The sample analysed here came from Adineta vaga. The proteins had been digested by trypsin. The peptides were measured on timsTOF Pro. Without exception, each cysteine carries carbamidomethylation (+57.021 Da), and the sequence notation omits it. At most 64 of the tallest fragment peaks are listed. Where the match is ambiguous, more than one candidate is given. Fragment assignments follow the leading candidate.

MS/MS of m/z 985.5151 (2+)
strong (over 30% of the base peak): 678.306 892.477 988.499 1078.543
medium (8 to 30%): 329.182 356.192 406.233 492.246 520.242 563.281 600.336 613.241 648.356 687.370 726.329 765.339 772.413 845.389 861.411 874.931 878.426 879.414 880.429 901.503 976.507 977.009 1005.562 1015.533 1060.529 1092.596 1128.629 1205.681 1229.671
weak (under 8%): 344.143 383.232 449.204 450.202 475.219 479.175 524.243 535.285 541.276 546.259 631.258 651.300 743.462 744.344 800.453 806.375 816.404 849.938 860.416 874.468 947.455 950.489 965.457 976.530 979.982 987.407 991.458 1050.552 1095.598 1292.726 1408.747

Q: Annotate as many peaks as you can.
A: 406.233 y4, 648.356 y6, 892.477 y8, 1005.562 y9, 1092.596 y10, 1205.681 y11, 329.182 b3, 492.246 b4, 563.281 b5, 678.306 b6, 765.339 b7, 878.426 b8, 965.457 b9, 1078.543 b10, 874.468 y8-H2O, 475.219 b4-NH3, 546.259 b5-NH3, 860.416 b8-H2O, 947.455 b9-H2O, 1060.529 b10-H2O, 535.285 a5, 1050.552 a10, 976.507 precursor-H2O^2, 479.175 EYAD internal, 977.009 precursor-H2O^2 iso1

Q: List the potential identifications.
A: AKEYADSLSIPFLETSAK, 99%

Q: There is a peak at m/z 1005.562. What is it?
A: The peak at m/z 1005.562 belongs to y9, i.e. the last 9 residues (IPFLETSAK), charge 1+.

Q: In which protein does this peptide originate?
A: Uncharacterized protein (EDS130_LOCUS12722, A0A814JF98, Adineta ricciae), residues 136 to 153; it is shared, with other genes numbering 5.

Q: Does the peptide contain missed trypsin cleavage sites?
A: Total missed: 1 (after K2).

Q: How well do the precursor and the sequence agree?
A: The error is +5.7 ppm relative to the theoretical m/z of 985.5095.